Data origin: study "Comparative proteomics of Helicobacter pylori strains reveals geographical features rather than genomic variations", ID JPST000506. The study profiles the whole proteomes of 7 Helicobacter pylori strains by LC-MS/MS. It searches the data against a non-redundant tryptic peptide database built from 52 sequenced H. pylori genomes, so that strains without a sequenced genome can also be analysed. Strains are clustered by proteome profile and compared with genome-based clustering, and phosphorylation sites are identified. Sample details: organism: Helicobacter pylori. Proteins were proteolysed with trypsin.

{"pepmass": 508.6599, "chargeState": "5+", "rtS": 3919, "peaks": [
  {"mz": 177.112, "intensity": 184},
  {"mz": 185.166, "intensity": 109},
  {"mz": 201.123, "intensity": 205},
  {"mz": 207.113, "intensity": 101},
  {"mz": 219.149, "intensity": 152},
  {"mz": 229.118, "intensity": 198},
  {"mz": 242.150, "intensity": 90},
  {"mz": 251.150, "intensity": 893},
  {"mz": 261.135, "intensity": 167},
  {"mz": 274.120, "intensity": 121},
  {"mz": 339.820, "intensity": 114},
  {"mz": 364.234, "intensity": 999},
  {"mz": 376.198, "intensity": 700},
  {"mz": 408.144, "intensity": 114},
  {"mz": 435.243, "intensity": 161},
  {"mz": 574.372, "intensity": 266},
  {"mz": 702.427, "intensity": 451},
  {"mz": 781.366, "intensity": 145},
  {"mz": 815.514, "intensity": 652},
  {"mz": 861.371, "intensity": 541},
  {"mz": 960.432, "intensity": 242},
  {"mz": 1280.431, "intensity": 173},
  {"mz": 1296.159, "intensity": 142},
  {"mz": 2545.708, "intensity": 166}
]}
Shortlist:
* LHIPIAGIVENMGSFVC(cam)EHC(cam)KK (90%)
Molecular formula: C111H179N31O31S3
Monoisotopic mass: 2538.2545 Da
Share of listed intensity explained: 66%
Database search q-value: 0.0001
Taxon: Helicobacter pylori
Measured neutral mass: 2538.263 Da
Residues whose order the peaks leave open: L1-H2, P4-I5, A6-G7, V9-F15, C17-H19, C20-K22
Matched peaks: y3+ (435.243) | y6+ (861.371) | y7+ (960.432) | b2+ (251.150) | b3+ (364.234) | b5+ (574.372) | b7+ (702.427) | b8+ (815.514) | VE-CO internal (201.123) | VE internal (229.118) | IAG internal (242.150)